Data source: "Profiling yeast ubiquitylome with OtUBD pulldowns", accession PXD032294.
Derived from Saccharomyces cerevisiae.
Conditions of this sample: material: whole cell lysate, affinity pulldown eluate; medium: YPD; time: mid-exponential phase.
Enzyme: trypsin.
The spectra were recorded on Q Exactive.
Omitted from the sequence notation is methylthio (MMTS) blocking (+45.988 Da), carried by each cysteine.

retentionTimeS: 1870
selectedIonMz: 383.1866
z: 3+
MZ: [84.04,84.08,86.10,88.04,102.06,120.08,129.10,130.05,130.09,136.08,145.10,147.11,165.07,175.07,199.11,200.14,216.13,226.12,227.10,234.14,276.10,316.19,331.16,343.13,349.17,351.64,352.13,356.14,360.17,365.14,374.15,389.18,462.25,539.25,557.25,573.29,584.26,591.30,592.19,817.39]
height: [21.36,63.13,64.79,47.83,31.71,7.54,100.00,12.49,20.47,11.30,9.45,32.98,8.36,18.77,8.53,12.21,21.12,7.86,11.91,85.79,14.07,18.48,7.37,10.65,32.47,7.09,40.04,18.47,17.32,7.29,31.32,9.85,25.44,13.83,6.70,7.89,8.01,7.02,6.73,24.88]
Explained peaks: 147.11 [y1 +K], 234.14 [y2 +S], 349.17 [y3 +D], 462.25 [y4 +L], 591.30 [y5 +E], 817.39 [y7 +PE], 331.16 [b3 +DSK], 557.25 [b5 +PE], 129.10 [y1-H2O], 130.09 [y1-NH3], 216.13 [y2-H2O], 573.29 [y5-H2O], 539.25 [b5-H2O], 88.04 [a1], 175.07 [a2], 199.11 [int(PE-CO)], 227.10 [int(PE)], 356.14 [int(PEE)], 584.26 [int(PEELD)], 84.04 [immonium E-H2O], 84.08 [immonium K-NH3], 86.10 [immonium L/I], 102.06 [immonium E]
Match: DSKPEELDSK [firm]
Chemical formula: C47H78N12O21
Share of listed intensity explained: 75%
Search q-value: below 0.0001